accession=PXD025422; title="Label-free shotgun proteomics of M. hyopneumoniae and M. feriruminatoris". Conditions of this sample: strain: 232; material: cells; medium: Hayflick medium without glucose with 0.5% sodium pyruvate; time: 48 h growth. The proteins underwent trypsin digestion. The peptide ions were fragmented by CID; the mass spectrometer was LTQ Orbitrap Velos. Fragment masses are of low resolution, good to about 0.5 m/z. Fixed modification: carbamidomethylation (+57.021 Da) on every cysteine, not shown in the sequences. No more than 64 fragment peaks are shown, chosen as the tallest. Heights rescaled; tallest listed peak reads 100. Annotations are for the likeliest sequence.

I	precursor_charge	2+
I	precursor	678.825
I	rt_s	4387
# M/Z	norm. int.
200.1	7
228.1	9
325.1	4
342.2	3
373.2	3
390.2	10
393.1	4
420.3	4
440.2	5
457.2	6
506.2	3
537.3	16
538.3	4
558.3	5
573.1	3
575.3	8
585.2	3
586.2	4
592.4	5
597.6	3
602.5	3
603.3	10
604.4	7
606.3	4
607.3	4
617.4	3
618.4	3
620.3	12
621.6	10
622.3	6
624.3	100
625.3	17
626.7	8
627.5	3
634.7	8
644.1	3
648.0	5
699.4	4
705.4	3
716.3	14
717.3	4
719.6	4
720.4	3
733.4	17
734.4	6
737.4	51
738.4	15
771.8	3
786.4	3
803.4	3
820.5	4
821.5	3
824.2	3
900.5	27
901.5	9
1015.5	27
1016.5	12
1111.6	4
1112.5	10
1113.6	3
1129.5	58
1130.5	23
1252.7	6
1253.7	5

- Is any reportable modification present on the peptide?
  None.

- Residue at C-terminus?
  It is lysine (K).

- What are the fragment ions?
  y3 +NEK	390.2
y4 +F	537.3
y5 +S	624.3
y6 +I	737.4
y7 +Y	900.5
y8 +D	1015.5
y9 +N	1129.5
b2 +NL	228.1
b3 +N	342.2
b4 +D	457.2
b5 +Y	620.3
b6 +I	733.4
b7 +S	820.5
y3-NH3	373.2
y5-H2O	606.3
y5-NH3	607.3
y9-H2O	1111.6
y9-NH3	1112.5
b3-NH3	325.1
b4-NH3	440.2
b5-NH3	603.3
b6-NH3	716.3
b7-NH3	803.4
a2	200.1
y4 M+1	538.3
y5 M+1	625.3
b6-NH3 M+1	717.3
b6 M+1	734.4
y6 M+1	738.4
b7 M+1	821.5
y7 M+1	901.5
y8 M+1	1016.5
y9-NH3 M+1	1113.6
y9 M+1	1130.5

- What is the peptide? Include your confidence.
  1. NLNDYISFNEK (confident)

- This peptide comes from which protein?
  ABC transporter ATP binding protein (mhp021, Q602C9, Mesomycoplasma hyopneumoniae), residues 503 to 513.

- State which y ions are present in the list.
  y3, y4, y5, y6, y7, y8 and y9.

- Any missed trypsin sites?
  No missed sites.